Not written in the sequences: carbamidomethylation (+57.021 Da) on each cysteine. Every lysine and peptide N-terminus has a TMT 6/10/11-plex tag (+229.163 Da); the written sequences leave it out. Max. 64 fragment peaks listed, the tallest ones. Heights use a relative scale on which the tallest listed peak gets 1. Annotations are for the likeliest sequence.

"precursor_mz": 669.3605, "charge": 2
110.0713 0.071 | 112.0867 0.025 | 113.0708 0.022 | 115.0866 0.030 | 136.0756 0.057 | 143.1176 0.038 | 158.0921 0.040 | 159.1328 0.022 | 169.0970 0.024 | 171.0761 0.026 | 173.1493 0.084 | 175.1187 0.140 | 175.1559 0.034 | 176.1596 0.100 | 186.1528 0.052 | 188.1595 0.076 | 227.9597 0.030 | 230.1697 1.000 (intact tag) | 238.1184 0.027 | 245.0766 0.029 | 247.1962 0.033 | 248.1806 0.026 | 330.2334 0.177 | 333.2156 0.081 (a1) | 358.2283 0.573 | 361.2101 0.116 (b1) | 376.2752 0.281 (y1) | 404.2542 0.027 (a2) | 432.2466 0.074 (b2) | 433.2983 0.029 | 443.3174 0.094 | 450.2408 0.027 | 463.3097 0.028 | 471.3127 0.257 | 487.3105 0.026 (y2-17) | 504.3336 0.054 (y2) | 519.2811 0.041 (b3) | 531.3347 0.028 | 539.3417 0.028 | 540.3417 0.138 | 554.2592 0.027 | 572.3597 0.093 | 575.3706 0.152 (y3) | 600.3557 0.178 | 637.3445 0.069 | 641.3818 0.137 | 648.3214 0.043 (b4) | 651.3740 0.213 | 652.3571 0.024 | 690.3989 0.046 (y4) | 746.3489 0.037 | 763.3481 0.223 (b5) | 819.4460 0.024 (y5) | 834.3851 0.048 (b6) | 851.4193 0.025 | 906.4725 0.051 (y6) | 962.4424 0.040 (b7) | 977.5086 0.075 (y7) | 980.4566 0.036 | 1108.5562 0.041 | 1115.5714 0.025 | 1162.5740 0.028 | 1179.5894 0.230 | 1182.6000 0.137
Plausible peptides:
- MASEDAQK, secure, 99%
Formula: C50[13C]8H98N12[15N]2O19S; Precursor mass error: +0.2 ppm; Matched intensity: 40%; Bonds covered: 7 of 7; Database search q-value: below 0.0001; Protein: Restin homolog (CLIP-190, Q9VJE5); Protein positions: 1102-1109

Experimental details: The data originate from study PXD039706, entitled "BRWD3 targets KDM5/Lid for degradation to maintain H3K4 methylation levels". Taxon: Drosophila melanogaster. Sample conditions: material: embryos; time: 18-24 h after egg laying; extract: anti-HA immunoprecipitation; mixed conditions: BRWD3-HA IP and Oregon-R control IP, 3 replicates each. Enzyme: trypsin. Instrument: Orbitrap Fusion (fragmentation by HCD).